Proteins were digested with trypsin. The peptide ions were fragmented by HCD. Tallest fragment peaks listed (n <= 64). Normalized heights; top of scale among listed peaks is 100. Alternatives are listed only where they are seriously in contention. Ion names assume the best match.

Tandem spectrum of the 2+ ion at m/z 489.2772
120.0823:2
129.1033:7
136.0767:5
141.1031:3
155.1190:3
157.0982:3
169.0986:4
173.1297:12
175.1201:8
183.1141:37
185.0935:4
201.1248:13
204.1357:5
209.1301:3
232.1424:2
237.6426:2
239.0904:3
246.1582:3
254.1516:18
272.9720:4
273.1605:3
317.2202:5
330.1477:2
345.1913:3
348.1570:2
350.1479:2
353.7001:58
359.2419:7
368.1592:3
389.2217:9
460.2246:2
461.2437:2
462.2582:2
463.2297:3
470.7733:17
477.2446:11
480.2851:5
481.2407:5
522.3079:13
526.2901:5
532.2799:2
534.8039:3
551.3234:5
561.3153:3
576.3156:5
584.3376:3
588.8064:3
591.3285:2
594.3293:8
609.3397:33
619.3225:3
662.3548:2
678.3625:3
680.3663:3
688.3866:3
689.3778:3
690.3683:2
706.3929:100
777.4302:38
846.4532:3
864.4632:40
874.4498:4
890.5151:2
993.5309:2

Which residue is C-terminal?
Arginine, written R.

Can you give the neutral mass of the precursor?
The neutral mass is 976.540 Da, from (m/z − 1.00728) × 2.

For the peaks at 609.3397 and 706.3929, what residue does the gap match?
It works out to 97.0532, which fits proline (P) (residue mass 97.0528).

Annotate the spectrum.
175.1201	y1 +R
246.1582	y2 +A
359.2419	y3 +L
522.3079	y4 +Y
609.3397	y5 +S
706.3929	y6 +P
353.7001	y6^2
777.4302	y7 +A
389.2217	y7^2
864.4632	y8 +S
201.1248	b2 +LS
591.3285	y5-H2O
688.3866	y6-H2O
846.4532	y8-H2O
183.1141	b2-H2O
254.1516	b3-H2O
173.1297	a2
141.1031	int AP-CO
157.0982	int PS-CO
169.0986	int AP
185.0935	int PS
330.1477	int PSY-H2O
348.1570	int PSY
461.2437	int PSYL
532.2799	int PSYLA
136.0767	immonium Y

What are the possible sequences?
1. LSAPSYLAR: 99%

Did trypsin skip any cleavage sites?
No missed cleavages.